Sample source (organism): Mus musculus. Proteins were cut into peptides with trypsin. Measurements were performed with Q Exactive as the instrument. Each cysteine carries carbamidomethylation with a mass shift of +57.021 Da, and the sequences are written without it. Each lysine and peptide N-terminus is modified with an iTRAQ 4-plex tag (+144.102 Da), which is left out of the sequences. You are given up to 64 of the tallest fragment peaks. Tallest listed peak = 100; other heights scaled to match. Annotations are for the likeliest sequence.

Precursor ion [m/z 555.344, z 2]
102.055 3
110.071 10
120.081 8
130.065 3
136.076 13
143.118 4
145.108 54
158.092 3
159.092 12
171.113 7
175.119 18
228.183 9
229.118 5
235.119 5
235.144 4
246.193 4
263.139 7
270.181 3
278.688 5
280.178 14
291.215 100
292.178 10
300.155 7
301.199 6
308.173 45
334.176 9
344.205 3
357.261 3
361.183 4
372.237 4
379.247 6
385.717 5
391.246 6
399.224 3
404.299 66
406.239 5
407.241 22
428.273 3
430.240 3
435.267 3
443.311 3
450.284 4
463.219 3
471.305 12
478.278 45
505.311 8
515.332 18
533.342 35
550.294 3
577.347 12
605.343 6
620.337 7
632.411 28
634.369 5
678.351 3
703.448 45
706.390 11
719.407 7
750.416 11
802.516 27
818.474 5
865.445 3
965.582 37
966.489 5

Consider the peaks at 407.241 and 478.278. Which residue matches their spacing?
The peaks are 71.037 apart, matching alanine (A) with residue mass 71.037.

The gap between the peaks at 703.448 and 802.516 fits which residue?
The spacing comes out at 99.068. That corresponds to valine (V), residue mass 99.068.

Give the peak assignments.
| m/z | ion |
|---|---|
| 291.215 | y1 |
| 404.299 | y2 |
| 533.342 | y3 |
| 632.411 | y4 |
| 703.448 | y5 |
| 802.516 | y6 |
| 308.173 | b1 |
| 407.241 | b2 |
| 478.278 | b3 |
| 577.347 | b4 |
| 706.390 | b5 |
| 515.332 | y3-18 |
| 280.178 | a1 |
| 379.247 | a2 |
| 450.284 | a3 |
| 143.118 | int. VA-28 |
| 171.113 | int. VA |
| 229.118 | int. VE |
| 270.181 | int. VAV |
| 300.155 | int. AVE |
| 399.224 | int. VAVE |
| 102.055 | immonium E |
| 136.076 | immonium Y |
| 145.108 | cleaved tag |

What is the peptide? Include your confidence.
- YVAVELK - 99%